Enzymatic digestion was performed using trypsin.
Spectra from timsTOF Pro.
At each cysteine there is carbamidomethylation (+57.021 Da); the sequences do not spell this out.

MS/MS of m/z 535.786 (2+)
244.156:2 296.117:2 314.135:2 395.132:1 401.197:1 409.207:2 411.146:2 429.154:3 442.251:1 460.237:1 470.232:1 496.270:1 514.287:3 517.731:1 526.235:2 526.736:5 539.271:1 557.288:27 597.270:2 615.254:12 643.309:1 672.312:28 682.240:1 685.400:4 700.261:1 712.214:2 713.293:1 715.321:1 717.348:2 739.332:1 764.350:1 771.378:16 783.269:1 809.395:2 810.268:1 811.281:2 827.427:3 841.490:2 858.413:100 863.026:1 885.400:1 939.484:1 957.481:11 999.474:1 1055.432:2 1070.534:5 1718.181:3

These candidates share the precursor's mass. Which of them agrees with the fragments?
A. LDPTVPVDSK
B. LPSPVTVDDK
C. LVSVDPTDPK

Answer: C
Matches among the b and y ions: 1 for A, 1 for B and 7 for C.

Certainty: 99%
Peak assignments:
460.237 → y(4)+
557.288 → y(5)+
672.312 → y(6)+
771.378 → y(7)+
858.413 → y(8)+
957.481 → y(9)+
514.287 → b(5)+
539.271 → y(5)-H2O+
939.484 → y(9)-H2O+
470.232 → y(9)-H2O++
496.270 → b(5)-H2O+
809.395 → b(8)-H2O+
401.197 → internal-VSVD